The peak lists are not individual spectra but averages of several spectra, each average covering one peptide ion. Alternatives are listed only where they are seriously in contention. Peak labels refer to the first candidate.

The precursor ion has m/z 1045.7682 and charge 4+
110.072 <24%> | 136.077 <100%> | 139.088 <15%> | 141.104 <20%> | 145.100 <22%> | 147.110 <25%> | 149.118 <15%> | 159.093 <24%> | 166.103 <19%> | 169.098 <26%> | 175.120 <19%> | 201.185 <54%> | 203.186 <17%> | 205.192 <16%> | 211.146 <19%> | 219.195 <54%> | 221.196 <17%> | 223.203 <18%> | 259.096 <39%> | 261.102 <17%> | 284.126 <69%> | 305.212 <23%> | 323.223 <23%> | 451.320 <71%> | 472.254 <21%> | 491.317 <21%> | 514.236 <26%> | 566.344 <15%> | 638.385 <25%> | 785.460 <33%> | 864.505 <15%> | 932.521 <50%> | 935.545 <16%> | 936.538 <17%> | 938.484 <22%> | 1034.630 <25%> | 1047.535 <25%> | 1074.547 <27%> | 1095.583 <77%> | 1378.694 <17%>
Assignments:
- immonium H, 110.072
- immonium Y, 136.077
- int. PAD, 284.126
- cleaved tag, 305.212
- y1, 451.320
- b2, 491.317
- b3, 638.385
- b4, 785.460
- b5, 932.521
- y16^2, 1074.547
- b6, 1095.583
- b9, 1378.694
Possible peptides:
1) (itraq8)-SVFFFYPADFTFVC(cam)PTELGDVADHYEELQK(itraq8) [0.90]
Modified residues: an iTRAQ 8-plex tag on the N-terminus, carbamidomethylation on C14 and an iTRAQ 8-plex tag on K30
Formula: C182[13C]14H279N41[15N]2O56S
Monoisotopic mass: 4179.0437 Da
Intensity explained: 46%
Protein's organism: Escherichia coli
Residues the ladder does not order: S1-V2, P7-D9, F10-C14, P15-Q29

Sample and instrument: The sample comes from Escherichia coli. Method used for fragmentation: HCD.